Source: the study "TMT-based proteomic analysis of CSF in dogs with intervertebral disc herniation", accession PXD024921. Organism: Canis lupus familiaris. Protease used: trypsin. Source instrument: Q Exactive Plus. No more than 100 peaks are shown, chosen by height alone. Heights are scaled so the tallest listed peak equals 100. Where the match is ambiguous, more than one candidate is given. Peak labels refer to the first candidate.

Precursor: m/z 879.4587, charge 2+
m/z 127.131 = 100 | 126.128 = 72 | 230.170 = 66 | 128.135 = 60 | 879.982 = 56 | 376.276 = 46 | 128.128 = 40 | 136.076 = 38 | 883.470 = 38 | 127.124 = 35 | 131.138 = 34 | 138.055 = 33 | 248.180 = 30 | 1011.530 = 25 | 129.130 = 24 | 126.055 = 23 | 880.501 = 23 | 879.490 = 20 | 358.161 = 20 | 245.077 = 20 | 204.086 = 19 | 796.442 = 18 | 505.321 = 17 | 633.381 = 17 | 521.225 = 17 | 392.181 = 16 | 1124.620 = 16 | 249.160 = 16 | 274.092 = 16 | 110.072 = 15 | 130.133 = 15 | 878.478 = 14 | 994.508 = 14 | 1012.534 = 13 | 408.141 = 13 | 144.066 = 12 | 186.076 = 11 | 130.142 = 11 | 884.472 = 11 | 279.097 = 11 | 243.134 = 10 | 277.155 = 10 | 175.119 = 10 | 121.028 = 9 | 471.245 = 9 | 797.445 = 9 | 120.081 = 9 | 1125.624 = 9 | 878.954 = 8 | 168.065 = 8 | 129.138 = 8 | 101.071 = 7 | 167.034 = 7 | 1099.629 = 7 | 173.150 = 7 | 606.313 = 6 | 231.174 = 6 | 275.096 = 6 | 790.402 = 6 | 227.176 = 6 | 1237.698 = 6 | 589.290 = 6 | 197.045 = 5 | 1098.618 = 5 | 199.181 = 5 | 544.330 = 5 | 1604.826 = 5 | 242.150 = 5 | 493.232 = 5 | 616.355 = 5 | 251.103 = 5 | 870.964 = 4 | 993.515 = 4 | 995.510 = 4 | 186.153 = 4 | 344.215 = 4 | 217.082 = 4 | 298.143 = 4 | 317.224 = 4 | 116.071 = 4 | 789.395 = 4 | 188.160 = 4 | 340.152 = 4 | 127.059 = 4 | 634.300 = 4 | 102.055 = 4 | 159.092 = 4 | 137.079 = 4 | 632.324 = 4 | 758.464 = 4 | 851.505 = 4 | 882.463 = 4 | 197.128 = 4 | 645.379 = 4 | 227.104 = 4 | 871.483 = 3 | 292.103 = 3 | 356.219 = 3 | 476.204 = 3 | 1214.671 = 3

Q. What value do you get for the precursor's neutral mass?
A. With 1.00728 as the proton mass, (m/z − 1.00728) × 2 = 1756.903 Da.

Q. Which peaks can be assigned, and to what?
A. 376.276 -> y1 +K[+229.1629] | 505.321 -> y2 +E | 633.381 -> y3 +Q | 796.442 -> y4 +Y | 883.470 -> y5 +S | 1011.530 -> y6 +Q | 1124.620 -> y7 +L | 1237.698 -> y8 +L | 277.155 -> b2 +LY | 392.181 -> b3 +D | 521.225 -> b4 +E | 616.355 -> y3-NH3 | 993.515 -> y6-H2O | 994.508 -> y6-NH3 | 249.160 -> a2 | 493.232 -> a4 | 340.152 -> internal-DEL-H2O | 356.219 -> internal-ELL | 358.161 -> internal-DEL | 408.141 -> internal-YDE | 471.245 -> internal-DELL | 101.071 -> immonium Q | 102.055 -> immonium E | 136.076 -> immonium Y | 230.170 -> whole tag | 126.128 -> tag reporter | 127.124 -> tag reporter | 127.131 -> tag reporter | 128.128 -> tag reporter | 128.135 -> tag reporter | 129.130 -> tag reporter | 129.138 -> tag reporter | 130.133 -> tag reporter | 130.142 -> tag reporter | 131.138 -> tag reporter | 137.079 -> immonium Y isotope | 231.174 -> whole tag isotope | 797.445 -> y4 isotope | 884.472 -> y5 isotope | 995.510 -> y6-NH3 isotope | 1012.534 -> y6 isotope | 1125.624 -> y7 isotope

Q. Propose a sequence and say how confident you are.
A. LYDELLQSYQEK[+229.1629]
Match probability: 0.99

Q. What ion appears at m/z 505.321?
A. The ion y2 gives the peak at m/z 505.321; it corresponds to the last 2 residues (EK), charge 1+.

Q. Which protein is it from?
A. Clusterin (CLU, P25473), residues 336 to 347.

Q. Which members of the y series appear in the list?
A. y1, y2, y3, y4, y5, y6, y7 and y8.

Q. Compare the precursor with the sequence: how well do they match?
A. From the calculated m/z, 879.4616, an error of -3.3 ppm follows.